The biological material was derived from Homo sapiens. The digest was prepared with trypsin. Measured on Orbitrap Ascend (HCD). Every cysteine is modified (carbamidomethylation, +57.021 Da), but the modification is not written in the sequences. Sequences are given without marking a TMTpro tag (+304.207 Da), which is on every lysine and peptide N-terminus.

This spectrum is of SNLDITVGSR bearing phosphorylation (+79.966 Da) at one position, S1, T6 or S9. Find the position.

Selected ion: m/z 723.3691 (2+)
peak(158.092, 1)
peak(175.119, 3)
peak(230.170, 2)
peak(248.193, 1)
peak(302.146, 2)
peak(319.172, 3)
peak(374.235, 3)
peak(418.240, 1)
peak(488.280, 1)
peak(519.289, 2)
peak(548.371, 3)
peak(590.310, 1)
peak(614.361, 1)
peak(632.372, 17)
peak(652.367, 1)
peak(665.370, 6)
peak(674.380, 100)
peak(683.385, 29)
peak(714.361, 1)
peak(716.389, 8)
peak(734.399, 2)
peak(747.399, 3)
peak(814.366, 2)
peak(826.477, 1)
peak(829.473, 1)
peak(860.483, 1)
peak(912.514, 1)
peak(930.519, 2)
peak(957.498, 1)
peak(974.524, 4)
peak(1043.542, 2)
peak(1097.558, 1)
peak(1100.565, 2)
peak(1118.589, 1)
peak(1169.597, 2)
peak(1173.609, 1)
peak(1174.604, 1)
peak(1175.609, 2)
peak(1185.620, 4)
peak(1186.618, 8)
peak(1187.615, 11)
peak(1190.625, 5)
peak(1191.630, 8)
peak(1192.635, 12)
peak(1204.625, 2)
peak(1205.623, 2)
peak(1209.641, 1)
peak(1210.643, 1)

Result: site S1, S(+79.97)NLDITVGSR. Modification at S1 explains y6+ at 632.372, y7+ at 747.399 and y9+ at 974.524; modification at T6 does not. On the basis of y6+ at 632.372, y7+ at 747.399 and y9+ at 974.524, the site that fits is S1, not S9.

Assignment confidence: confident, 99%
Explained peaks: 158.09: y1-NH3+ | 175.12: y1+ | 302.15: y3-NH3+ | 319.17: y3+ | 418.24: y4+ | 488.28: b2-H3PO4+ | 519.29: y5+ | 614.36: y6-H2O+ | 632.37: y6+ | 674.38: precursor-H3PO4++ | 714.36: precursor-H2O++ | 716.39: b4-H3PO4+ | 747.40: y7+ | 814.37: b4+ | 829.47: b5-H3PO4+ | 860.48: y8+ | 930.52: b6-H3PO4+ | 957.50: y9-NH3+ | 974.52: y9+